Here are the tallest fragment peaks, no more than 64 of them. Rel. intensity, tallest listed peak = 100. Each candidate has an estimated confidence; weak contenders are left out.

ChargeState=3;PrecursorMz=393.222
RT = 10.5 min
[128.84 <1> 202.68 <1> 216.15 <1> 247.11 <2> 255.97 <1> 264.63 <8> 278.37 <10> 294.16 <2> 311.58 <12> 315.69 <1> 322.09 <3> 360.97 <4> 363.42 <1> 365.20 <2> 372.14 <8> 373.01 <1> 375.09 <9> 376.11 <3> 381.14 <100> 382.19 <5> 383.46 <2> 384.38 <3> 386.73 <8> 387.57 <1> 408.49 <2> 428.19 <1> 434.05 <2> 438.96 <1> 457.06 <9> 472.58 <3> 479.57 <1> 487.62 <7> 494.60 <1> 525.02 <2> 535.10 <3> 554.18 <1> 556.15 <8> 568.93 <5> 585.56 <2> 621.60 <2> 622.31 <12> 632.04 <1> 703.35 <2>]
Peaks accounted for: 311.58 y_6^2+, 622.31 y_6, 278.37 b_6^2+, 457.06 b_5, 556.15 b_6, 487.62 b_10^2+, 360.97 y_7^2+, 322.09 b_7^2+, 535.10 y_5, 472.58 y_10-H2O^2+, 434.05 y_4
Best match: SKGALVSTETGK (99%)
Modifications: none; Elemental formula: C49H88N14O19; Monoisotopic mass: 1176.6350 Da; Intensity explained: 29%; Bonds covered: 5 of 11; Residues whose order the peaks leave open: S1-L5, E9-T10, G11-K12

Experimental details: This sample is of Trichococcus patagoniensis origin. Protein cleavage by trypsin. Acquired on LTQ Orbitrap with CID. The fragment scans are low resolution (about ±0.5 m/z).